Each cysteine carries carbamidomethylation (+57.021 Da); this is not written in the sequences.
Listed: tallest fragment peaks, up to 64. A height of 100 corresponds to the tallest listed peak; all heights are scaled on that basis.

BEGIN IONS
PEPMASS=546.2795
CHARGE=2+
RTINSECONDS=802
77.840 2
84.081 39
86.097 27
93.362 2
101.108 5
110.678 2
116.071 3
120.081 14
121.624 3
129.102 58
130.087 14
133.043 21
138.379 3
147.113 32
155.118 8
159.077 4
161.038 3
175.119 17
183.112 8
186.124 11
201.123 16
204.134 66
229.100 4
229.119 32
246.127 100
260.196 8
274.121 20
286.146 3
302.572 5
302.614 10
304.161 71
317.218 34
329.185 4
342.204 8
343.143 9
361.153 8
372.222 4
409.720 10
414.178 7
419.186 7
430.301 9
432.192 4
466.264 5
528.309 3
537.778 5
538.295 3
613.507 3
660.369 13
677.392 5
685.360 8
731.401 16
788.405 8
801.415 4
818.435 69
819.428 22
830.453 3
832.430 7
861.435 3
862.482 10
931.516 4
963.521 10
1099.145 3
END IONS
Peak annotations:
- imm. K-NH3, 84.081
- imm. L/I, 86.097
- imm. K, 101.108
- a1, 133.043
- internal-SA, 159.077
- y1, 175.119
- internal-LS-H2O, 183.112
- internal-LS, 201.123
- a2, 246.127
- b2, 274.121
- y2-H2O, 286.146
- y2, 304.161
- b3-H2O, 343.143
- b3, 361.153
- y7^2, 409.720
- b4-H2O, 414.178
- y3, 419.186
- b4, 432.192
- y8^2, 466.264
- y5, 660.369
- y6, 731.401
- b7, 788.405
- y7-NH3, 801.415
- y7, 818.435
- y8, 931.516
Likeliest peptide: CLSALKDER (secure, 99%)
Bonds covered: 7 of 8
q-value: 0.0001
From protein: 6-phosphogluconate dehydrogenase, decarboxylating (ASPBRDRAFT_70964, A0A1L9V0W5)
Location: 308-316
Observed mass: 1090.544 Da
Residues the ladder does not order: L5-K6

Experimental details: Species: Aspergillus brasiliensis CBS 101740. Cleavage enzyme: trypsin. Instrument for these spectra: Q Exactive HF.